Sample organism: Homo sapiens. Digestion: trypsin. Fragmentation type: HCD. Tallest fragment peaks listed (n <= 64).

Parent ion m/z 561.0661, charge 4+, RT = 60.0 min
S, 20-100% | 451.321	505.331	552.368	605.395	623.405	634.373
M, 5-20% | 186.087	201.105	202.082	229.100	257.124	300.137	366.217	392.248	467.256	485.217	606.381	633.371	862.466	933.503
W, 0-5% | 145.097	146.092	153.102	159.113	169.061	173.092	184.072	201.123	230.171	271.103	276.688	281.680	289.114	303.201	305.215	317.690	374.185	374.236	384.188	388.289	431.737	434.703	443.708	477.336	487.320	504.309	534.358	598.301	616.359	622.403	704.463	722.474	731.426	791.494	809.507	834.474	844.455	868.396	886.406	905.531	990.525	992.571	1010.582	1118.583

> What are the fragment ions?
451.321 = y1 +K(tmtpro); 552.368 = y2 +T; 276.688 = y2(2+); 623.405 = y3 +A; 722.474 = y4 +V; 809.507 = y5 +S; 1010.582 = y7 +SN; 392.248 = b1 +(tmtpro)-S; 505.331 = b2 +L; 634.373 = b3 +E; 731.426 = b4 +P; 862.466 = b5 +M; 933.503 = b6 +A; 990.525 = b7 +G; 1118.583 = b8 +Q; 534.358 = y2-H2O; 605.395 = y3-H2O; 303.201 = y3-H2O(2+); 704.463 = y4-H2O; 791.494 = y5-H2O; 905.531 = y6-H2O; 992.571 = y7-H2O; 487.320 = b2-H2O; 616.359 = b3-H2O; 844.455 = b5-H2O; 477.336 = a2; 606.381 = a3; 834.474 = a5; 145.097 = internal-AT-CO; 173.092 = internal-AT; 184.072 = internal-SN-H2O; 186.087 = internal-GQ; 201.105 = internal-PM-CO; 201.123 = internal-LS; 202.082 = internal-SN; 229.100 = internal-PM; 257.124 = internal-AGQ; 271.103 = internal-SNS-H2O; 289.114 = internal-SNS; 300.137 = internal-PMA; 485.217 = internal-PMAGQ; 598.301 = internal-PMAGQL; 305.215 = tag ion

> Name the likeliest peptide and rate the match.
(tmtpro)-SLEPMAGQLSNSVATK(tmtpro)
Conf.: 0.99

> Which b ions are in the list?
b1, b2, b3, b4, b5, b6, b7 and b8.

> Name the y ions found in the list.
y1, y2, y3, y4, y5 and y7.